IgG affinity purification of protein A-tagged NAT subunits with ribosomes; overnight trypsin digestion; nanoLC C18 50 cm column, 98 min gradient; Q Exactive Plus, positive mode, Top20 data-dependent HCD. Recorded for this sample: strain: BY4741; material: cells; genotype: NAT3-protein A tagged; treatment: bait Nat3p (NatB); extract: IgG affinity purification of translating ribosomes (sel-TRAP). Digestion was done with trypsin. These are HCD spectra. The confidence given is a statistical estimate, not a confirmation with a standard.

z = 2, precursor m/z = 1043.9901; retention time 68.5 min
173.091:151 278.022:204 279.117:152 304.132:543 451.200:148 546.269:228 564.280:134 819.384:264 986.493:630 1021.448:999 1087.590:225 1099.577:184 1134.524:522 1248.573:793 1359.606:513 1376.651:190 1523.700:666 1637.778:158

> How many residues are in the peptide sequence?
18 residues long.

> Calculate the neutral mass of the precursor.
2085.966 Da, which is the difference m/z − 1.00728 multiplied by 2.

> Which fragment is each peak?
173.091 = b2, 279.117 = internal MF, 304.132 = b3, 451.200 = b4, 546.269 = b5-18, 564.280 = b5, 819.384 = y7, 1021.448 = y9, 1134.524 = y10, 1248.573 = y11, 1359.606 = y12-17, 1523.700 = y13

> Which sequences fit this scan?
#1 TAMFLFQNLSDNSNDEIK (prob. 99%)

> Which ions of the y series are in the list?
y7, y9, y10, y11 and y13.

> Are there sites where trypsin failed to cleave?
None were missed.

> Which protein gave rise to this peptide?
Cargo-transport protein YPP1 (YPP1, P46951), residues 311 to 328.